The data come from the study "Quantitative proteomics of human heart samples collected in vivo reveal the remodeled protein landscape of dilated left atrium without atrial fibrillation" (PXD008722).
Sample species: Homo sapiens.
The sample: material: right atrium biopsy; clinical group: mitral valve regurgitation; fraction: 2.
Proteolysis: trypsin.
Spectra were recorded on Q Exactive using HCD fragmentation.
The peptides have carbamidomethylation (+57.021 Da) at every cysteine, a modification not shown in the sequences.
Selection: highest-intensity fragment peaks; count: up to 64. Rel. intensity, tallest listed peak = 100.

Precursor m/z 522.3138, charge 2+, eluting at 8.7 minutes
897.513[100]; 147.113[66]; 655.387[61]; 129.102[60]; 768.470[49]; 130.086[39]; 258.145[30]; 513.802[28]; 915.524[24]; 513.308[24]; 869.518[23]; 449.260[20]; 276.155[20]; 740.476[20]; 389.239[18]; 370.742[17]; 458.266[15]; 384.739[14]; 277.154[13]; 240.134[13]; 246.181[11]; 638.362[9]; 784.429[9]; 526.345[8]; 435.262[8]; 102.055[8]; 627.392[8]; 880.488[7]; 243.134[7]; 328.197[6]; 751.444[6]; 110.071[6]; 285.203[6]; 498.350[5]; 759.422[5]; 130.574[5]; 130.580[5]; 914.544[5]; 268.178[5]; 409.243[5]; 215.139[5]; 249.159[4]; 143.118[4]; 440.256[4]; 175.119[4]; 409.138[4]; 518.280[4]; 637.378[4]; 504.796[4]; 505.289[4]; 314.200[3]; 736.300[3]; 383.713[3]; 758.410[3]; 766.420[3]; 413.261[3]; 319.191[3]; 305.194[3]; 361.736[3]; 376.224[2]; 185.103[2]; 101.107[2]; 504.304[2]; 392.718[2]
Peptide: KRQLELEK
Match probability: 99%
Elemental formula: C45H82N14O14
Monoisotopic mass: 1042.6135 Da
Error: -0.4 ppm
From protein: Intersectin-1 (ITSN1, Q15811)
Residues: 404-411
Taxon: Homo sapiens
Precursor neutral mass: 1042.613 Da
Residues the ladder does not order: none
Assignments:
b7: 897.51
y1: 147.11
b5: 655.39
y1-H2O: 129.10
b6: 768.47
y1-NH3: 130.09
y2-H2O: 258.15
prec-NH3++: 513.80
y7: 915.52
prec-H2O++: 513.31
a7: 869.52
b7++: 449.26
y2: 276.16
a6: 740.48
y3: 389.24
y7++: 458.27
b6++: 384.74
b5-NH3: 638.36
b4: 526.35
imm. E: 102.06
a5: 627.39
b7-NH3: 880.49
internal-LE: 243.13
b5++: 328.20
b6-NH3: 751.44
b2: 285.20
a4: 498.35
y6: 759.42
b2-NH3: 268.18
internal-LE-CO: 215.14
b7-H2O++: 440.26
y4: 518.28
b5-H2O: 637.38
b3: 413.26
b5-H2O++: 319.19
b6-NH3++: 376.22
a1: 101.11